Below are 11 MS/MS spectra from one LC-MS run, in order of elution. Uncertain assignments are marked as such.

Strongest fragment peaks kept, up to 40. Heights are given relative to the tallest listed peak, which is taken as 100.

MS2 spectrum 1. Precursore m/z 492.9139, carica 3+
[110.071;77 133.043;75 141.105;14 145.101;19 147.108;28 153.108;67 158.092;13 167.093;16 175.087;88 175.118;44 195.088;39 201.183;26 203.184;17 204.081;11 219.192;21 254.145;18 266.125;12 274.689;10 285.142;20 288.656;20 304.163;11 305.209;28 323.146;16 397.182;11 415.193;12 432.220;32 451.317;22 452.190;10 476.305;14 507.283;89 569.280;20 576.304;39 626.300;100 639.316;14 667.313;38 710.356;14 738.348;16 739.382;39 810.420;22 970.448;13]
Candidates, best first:
- [+304.2054]-W[+15.9949]C[+57.0215]AIGHQER (90%)
PTMs: an iTRAQ 8-plex tag on the N-terminus, oxidation on W1 and carbamidomethylation on C2; Elemental formula: C56[13C]7H97N20[15N]O18S; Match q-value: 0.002
Ion assignments:
  175.118 y1 +R
  304.163 y2 +E
  432.220 y3 +Q
  569.280 y4 +H
  285.142 y4²⁺
  626.300 y5 +G
  739.382 y6 +I
  810.420 y7 +A
  970.448 y8 +C[+57.0215]
  507.283 b1 +[+304.2054]-W[+15.9949]
  667.313 b2 +C[+57.0215]
  738.348 b3 +A
  158.092 y1-NH3
  415.193 y3-NH3
  639.316 a2
  710.356 a3
  167.093 int(GH-CO)
  195.088 int(GH)
  266.125 int(HQ)
  323.146 int(GHQ)
  452.190 int(GHQE)
  110.071 immonium H
  133.043 immonium C(cam)
  305.209 tag ion

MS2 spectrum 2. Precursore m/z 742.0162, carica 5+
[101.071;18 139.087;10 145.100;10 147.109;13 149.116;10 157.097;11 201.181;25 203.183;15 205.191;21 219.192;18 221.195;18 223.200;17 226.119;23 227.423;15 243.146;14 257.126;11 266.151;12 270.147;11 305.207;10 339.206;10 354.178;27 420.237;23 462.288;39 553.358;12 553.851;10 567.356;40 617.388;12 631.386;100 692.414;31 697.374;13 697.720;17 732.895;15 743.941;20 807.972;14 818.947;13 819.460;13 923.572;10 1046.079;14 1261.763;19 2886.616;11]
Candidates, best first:
- [+304.2054]-DK[+304.2054]APLQPQQPPATSPGGGDEK[+304.2054]PSGK[+304.2054] via the M+2 peak (90%)
PTMs: an iTRAQ 8-plex tag on the N-terminus, an iTRAQ 8-plex tag on K2, an iTRAQ 8-plex tag on K21 and an iTRAQ 8-plex tag on K25; Elemental formula: C134[13C]28H267N43[15N]4O50; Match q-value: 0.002
Ion assignments:
  692.414 y4
  818.947 y11²⁺
  697.374 y16³⁺
  420.237 b1 +[+304.2054]-D
  923.572 b3 +K[+304.2054]A
  462.288 b3²⁺
  567.356 b5²⁺ +PL
  1261.763 b6 +Q
  631.386 b6²⁺
  743.941 b8²⁺ +PQ
  807.972 b9²⁺ +Q
  553.851 y5-H2O²⁺
  226.119 int(QP)
  617.388 int(K[+304.2054]PS)
  101.071 immonium Q

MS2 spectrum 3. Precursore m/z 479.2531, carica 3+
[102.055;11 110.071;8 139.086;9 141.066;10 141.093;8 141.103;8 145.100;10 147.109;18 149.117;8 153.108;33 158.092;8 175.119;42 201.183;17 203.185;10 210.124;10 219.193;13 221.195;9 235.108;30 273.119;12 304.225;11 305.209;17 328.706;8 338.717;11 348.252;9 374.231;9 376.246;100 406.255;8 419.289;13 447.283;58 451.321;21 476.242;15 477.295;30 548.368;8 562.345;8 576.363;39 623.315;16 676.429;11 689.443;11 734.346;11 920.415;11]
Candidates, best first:
- [+304.2054]-AAPS[-18.0106]AEFSVDR (55%)
- [+304.2054]-AAPSAE[-18.0106]FSVDR (35%)
The fragments leave the site open.
Ion assignments (first sequence):
  175.119 y1 +R
  476.242 y4 +SVD
  623.315 y5 +F
  376.246 b1 +[+304.2054]-A
  447.283 b2 +A
  158.092 y1-NH3
  273.119 y2-NH3
  734.346 y6-H2O
  348.252 a1
  419.289 a2
  141.066 int(S[-18.0106]A)
  102.055 immonium E
  305.209 tag ion

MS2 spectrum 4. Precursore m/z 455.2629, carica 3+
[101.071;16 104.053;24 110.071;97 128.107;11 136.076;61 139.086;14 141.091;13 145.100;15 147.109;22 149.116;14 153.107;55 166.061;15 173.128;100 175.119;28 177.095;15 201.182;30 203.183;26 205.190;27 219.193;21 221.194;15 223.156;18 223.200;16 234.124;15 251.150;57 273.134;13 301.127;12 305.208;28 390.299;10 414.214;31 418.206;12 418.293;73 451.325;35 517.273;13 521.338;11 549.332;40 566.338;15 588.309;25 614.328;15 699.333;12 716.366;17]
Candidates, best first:
- [+304.2054]-LMVQAVN[+0.9840]QR (50%)
- [+304.2054]-LMVQAVNQ[+0.9840]R (40%)
The fragments leave the site open.
Ion assignments (first sequence):
  175.119 y1 +R
  418.206 y3 +N[+0.9840]Q
  517.273 y4 +V
  588.309 y5 +A
  716.366 y6 +Q
  418.293 b1 +[+304.2054]-L
  549.332 b2 +M
  699.333 y6-NH3
  390.299 a1
  521.338 a2
  101.071 immonium Q
  104.053 immonium M

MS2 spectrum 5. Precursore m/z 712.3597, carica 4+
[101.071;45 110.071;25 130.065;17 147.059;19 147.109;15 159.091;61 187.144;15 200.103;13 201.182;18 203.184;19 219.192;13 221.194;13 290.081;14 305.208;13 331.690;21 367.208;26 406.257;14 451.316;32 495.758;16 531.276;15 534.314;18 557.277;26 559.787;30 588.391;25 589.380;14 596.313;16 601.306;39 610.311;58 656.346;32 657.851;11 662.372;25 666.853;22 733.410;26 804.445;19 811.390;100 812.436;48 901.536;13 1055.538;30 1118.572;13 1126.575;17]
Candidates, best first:
- [+304.2054]-EDRDVAAGTLC[+71.0371]DVAGWGVVSHTGR (40%)
Ion assignments:
  557.277 y5
  656.346 y6 +V
  812.436 y8 +GV
  1055.538 y10 +GW
  1126.575 y11 +A
  495.758 b6²⁺
  531.276 b7²⁺ +A
  1118.572 b8 +G
  559.787 b8²⁺
  610.311 b9²⁺ +T
  666.853 b10²⁺ +L
  811.390 b12²⁺ +C[+71.0371]D
  601.306 b9-H2O²⁺
  657.851 b10-H2O²⁺
  406.257 a1
  200.103 int(AAG)
  290.081 int(C[+71.0371]D)
  110.071 immonium H
  159.091 immonium W

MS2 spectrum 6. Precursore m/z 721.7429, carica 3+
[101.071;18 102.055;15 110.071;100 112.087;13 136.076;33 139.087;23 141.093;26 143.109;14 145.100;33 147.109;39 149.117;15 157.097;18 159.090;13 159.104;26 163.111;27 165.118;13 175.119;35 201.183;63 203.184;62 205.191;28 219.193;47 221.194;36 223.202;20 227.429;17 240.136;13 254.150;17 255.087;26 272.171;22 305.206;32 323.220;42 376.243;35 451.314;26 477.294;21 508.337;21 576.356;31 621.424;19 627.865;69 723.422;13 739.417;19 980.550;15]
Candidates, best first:
- [+304.2054]-ATVFAN[+0.9840]GSLQLTQVRPR (80%)
Ion assignments:
  175.119 y1 +R
  272.171 y2 +P
  627.865 y11²⁺
  376.243 b1 +[+304.2054]-A
  477.294 b2 +T
  576.356 b3 +V
  723.422 b4 +F
  739.417 y6-NH3
  980.550 y8-NH3
  101.071 immonium Q
  112.087 immonium R-NH3

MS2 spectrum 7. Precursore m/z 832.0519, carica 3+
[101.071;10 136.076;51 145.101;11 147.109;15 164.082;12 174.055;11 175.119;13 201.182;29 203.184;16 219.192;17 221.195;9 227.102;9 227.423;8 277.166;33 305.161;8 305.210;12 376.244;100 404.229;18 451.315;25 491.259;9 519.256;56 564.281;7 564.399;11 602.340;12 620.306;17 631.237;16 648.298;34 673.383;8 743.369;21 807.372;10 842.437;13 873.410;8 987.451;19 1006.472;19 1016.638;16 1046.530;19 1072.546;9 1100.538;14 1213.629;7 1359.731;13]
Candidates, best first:
- [+304.2054]-APEAW[+31.9898]DYSQGFVNEEM[+15.9949]IR (40%)
Ion assignments:
  175.119 y1 +R
  564.281 y4 +EM[+15.9949]I
  807.372 y6 +NE
  376.244 b1 +[+304.2054]-A
  602.340 b3 +PE
  673.383 b4 +A
  1006.472 b6 +W[+31.9898]D
  743.369 y6-CH4SO
  842.437 y7-CH4SO
  1046.530 y9-CH4SO
  631.237 int(PEAW[+31.9898]D)
  101.071 immonium Q
  136.076 immonium Y

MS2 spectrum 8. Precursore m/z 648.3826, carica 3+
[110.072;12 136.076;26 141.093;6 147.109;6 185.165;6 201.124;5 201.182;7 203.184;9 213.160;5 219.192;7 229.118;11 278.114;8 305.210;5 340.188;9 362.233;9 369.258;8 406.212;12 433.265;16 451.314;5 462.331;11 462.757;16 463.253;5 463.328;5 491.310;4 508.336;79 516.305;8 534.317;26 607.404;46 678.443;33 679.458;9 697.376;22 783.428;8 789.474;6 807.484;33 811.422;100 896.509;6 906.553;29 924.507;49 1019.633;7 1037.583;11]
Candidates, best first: none found

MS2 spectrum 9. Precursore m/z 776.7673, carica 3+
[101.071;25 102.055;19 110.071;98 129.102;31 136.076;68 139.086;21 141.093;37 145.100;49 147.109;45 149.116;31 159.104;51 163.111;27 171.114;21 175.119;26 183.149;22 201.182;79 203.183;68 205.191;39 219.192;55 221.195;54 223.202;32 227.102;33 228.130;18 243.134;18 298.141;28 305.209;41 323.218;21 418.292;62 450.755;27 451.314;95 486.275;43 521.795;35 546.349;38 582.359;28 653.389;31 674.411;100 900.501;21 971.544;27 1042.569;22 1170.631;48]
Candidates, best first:
- [+304.2054]-LQQPEAAAGVLEYAMK[+304.2054] via the M+1 peak (99%)
PTMs: an iTRAQ 8-plex tag on the N-terminus and an iTRAQ 8-plex tag on K16; Elemental formula: C90[13C]14H171N25[15N]2O30S; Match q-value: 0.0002
Ion assignments:
  451.314 y1 +K[+304.2054]
  582.359 y2 +M
  653.389 y3 +A
  418.292 b1 +[+304.2054]-L
  546.349 b2 +Q
  674.411 b3 +Q
  900.501 b5 +PE
  971.544 b6 +A
  1042.569 b7 +A
  1170.631 b9 +AG
  228.130 int(AGV)
  101.071 immonium Q
  102.055 immonium E
  136.076 immonium Y
  305.209 tag ion

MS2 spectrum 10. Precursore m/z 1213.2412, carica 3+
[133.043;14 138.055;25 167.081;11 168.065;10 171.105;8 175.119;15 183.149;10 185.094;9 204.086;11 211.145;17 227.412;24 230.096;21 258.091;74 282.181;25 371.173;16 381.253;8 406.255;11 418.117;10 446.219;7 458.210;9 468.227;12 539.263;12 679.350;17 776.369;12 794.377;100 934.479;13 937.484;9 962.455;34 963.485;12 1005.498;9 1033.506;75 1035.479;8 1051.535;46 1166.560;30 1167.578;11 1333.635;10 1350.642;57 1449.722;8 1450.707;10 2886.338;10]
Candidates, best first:
- [+304.2054]-TGSEDPAAPC[+57.0215]ISC[+57.0215]PC[+57.0215]PLAVPSN[+0.9840]NFATGC[+57.0215]ILR (80%)
- [+304.2054]-TGSEDPAAPC[+57.0215]ISC[+57.0215]PC[+57.0215]PLAVPSNN[+0.9840]FATGC[+57.0215]ILR (10%)
Ion assignments (first sequence):
  175.119 y1 +R
  937.484 y8
  1051.535 y9 +N
  1166.560 y10 +N[+0.9840]
  1350.642 y12 +PS
  1449.722 y13 +V
  406.255 b1 +[+304.2054]-T
  679.350 b4 +GSE
  794.377 b5 +D
  962.455 b7 +PA
  1033.506 b8 +A
  1333.635 y12-NH3
  776.369 b5-H2O
  934.479 a7
  183.149 int(PL-CO)
  211.145 int(PL)
  230.096 int(PC[+57.0215]-CO)
  258.091 int(PC[+57.0215])
  282.181 int(PLA)
  371.173 int(PC[+57.0215]I)
  418.117 int(C[+57.0215]PC[+57.0215])
  468.227 int(PC[+57.0215]PL)
  539.263 int(PC[+57.0215]PLA)
  133.043 immonium C(cam)

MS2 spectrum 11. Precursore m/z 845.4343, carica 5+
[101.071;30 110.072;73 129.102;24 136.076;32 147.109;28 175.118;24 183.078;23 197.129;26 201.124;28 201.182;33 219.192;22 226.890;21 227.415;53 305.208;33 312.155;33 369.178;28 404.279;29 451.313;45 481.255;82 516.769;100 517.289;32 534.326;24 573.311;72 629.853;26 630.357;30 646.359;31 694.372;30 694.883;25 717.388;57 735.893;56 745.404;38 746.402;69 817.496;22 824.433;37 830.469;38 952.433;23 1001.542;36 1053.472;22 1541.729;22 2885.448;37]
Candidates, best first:
- [+304.2054]-VQEYHALLETLGGTGESHENAIGPVDLSGVQAEALASR (90%)
PTMs: an iTRAQ 8-plex tag on the N-terminus; Elemental formula: C175[13C]7H292N51[15N]O63; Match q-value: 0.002
Ion assignments:
  175.118 y1 +R
  646.359 y6
  717.388 y7 +A
  1001.542 y10 +GVQ
  404.279 b1 +[+304.2054]-V
  824.433 b4 +QEY
  481.255 b5²⁺ +H
  516.769 b6²⁺ +A
  573.311 b7²⁺ +L
  629.853 b8²⁺ +L
  694.372 b9²⁺ +E
  735.893 b10-H2O²⁺
  197.129 int(PV)
  201.124 int(LS)
  312.155 int(PVD)
  101.071 immonium Q
  110.072 immonium H
  136.076 immonium Y
  305.208 tag ion
  630.357 b8²⁺+i

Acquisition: The analysed material came from Capra hircus. Recorded for this sample: strain: Anhui white goat; material: ovary; itraq mix: prepubertal and pubertal ovaries. Proteins were digested with trypsin. For these measurements the instrument was Q Exactive HF.